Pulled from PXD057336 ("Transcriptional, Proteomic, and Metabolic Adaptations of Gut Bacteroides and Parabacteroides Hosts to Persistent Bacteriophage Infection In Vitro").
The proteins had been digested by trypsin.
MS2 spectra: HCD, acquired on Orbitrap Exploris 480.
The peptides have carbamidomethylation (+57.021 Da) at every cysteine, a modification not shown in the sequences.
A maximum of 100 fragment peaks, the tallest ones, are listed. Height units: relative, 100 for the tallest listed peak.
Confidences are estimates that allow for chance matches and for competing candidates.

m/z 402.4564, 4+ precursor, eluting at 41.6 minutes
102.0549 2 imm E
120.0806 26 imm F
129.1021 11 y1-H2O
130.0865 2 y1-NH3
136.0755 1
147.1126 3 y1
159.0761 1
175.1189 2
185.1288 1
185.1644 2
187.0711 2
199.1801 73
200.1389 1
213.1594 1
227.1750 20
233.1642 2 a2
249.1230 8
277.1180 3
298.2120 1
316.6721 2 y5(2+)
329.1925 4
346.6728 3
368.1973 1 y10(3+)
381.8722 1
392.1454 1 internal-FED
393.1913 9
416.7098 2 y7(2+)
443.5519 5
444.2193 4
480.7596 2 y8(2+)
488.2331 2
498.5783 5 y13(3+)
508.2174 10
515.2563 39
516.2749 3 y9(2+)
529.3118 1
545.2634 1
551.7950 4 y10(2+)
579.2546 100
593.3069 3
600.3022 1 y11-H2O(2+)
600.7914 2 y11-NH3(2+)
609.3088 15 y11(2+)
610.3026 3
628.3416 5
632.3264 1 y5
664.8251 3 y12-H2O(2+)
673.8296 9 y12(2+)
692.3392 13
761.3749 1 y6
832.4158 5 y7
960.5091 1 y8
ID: IFEDAAKAEERAEK (99%)
Modified residues: none | Molecular formula: C69H111N19O25 | Matched intensity: 25% | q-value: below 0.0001 | Neutral mass: 1605.796 Da
Looks chimeric with: LIADAM(ox)R, 2+, precursor 403.22. Ions: 175.1189 [y1]; 227.1750 [b2]; 298.2120 [b3]; 393.1913 [y3]; 508.2174 [y4]; 579.2546 [y5]; 692.3392 [y6]